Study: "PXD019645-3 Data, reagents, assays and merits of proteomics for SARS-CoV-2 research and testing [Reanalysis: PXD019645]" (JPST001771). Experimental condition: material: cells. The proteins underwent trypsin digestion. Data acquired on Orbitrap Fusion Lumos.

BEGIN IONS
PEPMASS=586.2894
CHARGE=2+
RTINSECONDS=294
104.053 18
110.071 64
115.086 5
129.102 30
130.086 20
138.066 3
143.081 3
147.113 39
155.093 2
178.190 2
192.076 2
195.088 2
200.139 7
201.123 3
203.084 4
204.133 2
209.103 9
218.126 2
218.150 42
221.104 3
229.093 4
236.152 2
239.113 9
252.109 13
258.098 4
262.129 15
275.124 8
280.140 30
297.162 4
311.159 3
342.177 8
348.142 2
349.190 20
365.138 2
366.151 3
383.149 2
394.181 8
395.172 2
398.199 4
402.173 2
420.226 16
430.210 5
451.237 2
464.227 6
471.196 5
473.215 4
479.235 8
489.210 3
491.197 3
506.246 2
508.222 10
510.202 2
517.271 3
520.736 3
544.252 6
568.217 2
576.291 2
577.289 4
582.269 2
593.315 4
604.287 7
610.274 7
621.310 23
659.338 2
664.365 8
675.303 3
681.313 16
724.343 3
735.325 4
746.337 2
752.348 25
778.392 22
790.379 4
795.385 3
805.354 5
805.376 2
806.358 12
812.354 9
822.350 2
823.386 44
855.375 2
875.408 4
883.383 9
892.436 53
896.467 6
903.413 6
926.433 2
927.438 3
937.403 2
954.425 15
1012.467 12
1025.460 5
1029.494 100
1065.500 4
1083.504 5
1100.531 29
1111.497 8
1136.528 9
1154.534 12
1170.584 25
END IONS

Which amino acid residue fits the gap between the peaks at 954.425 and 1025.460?
The gap comes to 71.035. The residue that fits is alanine (A), residue mass 71.037.

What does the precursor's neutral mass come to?
Computed: 1170.564 Da. Method: (m/z − 1.00728) × 2.

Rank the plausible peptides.
AAHNNLMAMAK, 0.99

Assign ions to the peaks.
y9 1029.494, imm H 110.071, y8 892.436, b8 823.386, y2 218.150, y1 147.113, y1-H2O 129.102, b3 280.140, y10 1100.531, b7 752.348, b6 621.310, y7 778.392, y1-NH3 130.086, y3 349.190, imm M 104.053, y4 420.226, b3-H2O 262.129, b9 954.425, internal-HN 252.109, b8-NH3 806.358, y9-NH3 1012.467, b5 508.222, internal-AH 209.103, internal-NNL 342.177, internal-HNNL 479.235, b4 394.181, y2-H2O 200.139, b6-NH3 604.287, b10 1025.460, y10-NH3 1083.504, a2 115.086, internal-NLMA 430.210, b7-NH3 735.325, internal-MA 203.084, internal-NN 229.093, y8-NH3 875.408, internal-NNLM 473.215, a6 593.315, internal-HNN 366.151, b5-NH3 491.197, b2 143.081, y2-NH3 201.123, b6^2 311.159, b9-NH3 937.403, b8-H2O 805.376, a9 926.433

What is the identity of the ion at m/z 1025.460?
Identity of m/z 1025.460: b10 - the first 10 residues (AAHNNLMAMA), charge 1+.